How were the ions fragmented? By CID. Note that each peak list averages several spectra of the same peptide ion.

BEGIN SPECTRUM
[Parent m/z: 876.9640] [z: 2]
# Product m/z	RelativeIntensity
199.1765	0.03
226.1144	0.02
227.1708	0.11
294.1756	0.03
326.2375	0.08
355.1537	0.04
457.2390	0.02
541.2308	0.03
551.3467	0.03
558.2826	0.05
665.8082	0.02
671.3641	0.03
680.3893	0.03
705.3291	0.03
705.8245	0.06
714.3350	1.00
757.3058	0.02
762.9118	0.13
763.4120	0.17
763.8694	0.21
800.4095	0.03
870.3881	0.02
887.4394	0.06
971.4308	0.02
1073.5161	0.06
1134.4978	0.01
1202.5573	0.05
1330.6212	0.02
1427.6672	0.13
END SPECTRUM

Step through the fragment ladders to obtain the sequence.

From precursor m/z 876.9640 and charge 2+, the neutral mass comes to 1751.913 Da.

y-ion ladder, read starting at the C-terminus, from H2O plus a proton (19.018):
y2 294.1756: +275.1578 = a mass that would fit F + K
y3 457.2390: +163.0634 = Y
y4 558.2826: +101.0436 = T
y5 671.3641: +113.0815 = L/I
y6 800.4095: +129.0454 = E
y7 887.4394: +87.0299 = S
y8 1073.5161: +186.0767 = W
y9 1202.5573: +129.0412 = E
y10 1330.6212: +128.0639 = Q
y11 1427.6672: +97.0460 = P
Between the last y ion and the whole peptide (MH+): 325.25 = unidentified residues

b ladder, read from the N-terminal end, beginning with a proton (1.007):
b2 227.1708: +226.1635 = perhaps L/I + L/I
b3 326.2375: +99.0667 = V
b5 551.3467: +225.1092 = a mass that would fit P + Q
b6 680.3893: +129.0426 = E

Sequence with mass gaps: <gap 226.1635>VPQEWSELTY<gap 275.1578>. Any L could be I.

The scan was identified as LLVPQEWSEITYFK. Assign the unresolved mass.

226.1635 = LL (calculated 226.168)
275.1578 = FK (calculated 275.163)
Whole peptide: calculated 1751.913 Da, measured 1751.913.

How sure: near certain, 99%
Identified fragments:
294.1756	y2
457.2390	y3
558.2826	y4
671.3641	y5
800.4095	y6
887.4394	y7
1073.5161	y8
1202.5573	y9
1330.6212	y10
665.8082	y10^2
1427.6672	y11
714.3350	y11^2
763.8694	y12^2
227.1708	b2
326.2375	b3
551.3467	b5
680.3893	b6
705.3291	y11-H2O^2
705.8245	y11-NH3^2
199.1765	a2
226.1144	internal-PQ
355.1537	internal-PQE
541.2308	internal-PQEW
757.3058	internal-PQEWSE